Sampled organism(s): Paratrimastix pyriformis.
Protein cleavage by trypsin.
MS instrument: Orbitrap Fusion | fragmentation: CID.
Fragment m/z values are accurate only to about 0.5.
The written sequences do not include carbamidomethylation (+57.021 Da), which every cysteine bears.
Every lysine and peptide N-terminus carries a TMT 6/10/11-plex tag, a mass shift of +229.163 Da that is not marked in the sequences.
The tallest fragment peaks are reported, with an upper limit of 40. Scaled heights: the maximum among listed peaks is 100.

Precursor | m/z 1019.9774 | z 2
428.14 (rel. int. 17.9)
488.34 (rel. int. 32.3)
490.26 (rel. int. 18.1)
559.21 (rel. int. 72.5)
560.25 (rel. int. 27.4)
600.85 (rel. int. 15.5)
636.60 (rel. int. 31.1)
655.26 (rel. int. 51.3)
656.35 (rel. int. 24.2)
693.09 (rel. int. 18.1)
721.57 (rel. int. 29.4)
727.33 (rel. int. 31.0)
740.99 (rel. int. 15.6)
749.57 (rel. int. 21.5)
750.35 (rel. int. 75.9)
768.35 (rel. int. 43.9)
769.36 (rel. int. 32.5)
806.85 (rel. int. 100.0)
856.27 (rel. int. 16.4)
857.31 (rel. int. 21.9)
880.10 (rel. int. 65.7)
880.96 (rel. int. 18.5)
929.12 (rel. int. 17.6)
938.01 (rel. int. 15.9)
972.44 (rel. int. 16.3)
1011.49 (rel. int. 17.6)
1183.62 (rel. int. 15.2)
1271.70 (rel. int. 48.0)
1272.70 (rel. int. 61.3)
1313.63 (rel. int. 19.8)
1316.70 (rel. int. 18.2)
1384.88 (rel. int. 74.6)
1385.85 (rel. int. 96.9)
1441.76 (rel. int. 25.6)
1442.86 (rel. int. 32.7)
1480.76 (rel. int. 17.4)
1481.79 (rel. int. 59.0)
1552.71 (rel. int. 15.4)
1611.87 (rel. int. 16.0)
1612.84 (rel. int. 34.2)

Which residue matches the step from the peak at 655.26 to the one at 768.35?
Observed 113.09, residue mass 113.08, matched to leucine or isoleucine (L/I).

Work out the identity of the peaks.
| m/z | ion |
|---|---|
| 428.14 | y3 +FDF |
| 655.26 | y6 +GGL |
| 768.35 | y7 +L |
| 1183.62 | y12 |
| 488.34 | b2 +EE |
| 559.21 | b3 +A |
| 727.33 | b5 +PA |
| 856.27 | b6 +E |
| 1271.70 | b11 |
| 1384.88 | b12 +L |
| 1441.76 | b13 +G |
| 1611.87 | b15 +GL |
| 1480.76 | y15 or b14-H2O |
| 560.25 | b3 13C |

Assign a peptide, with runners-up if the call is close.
{"EEAPAEDDGGALGGLFDF": "very strong, 99%"}

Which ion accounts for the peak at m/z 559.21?
mz=559.21; ion=b3; description=the first 3 residues (EEA), charge 1+

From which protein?
60S acidic ribosomal protein P1 (PAPYR_11748, A0ABQ8U5K9), residues 97 to 114.

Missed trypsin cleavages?
The peptide contains none.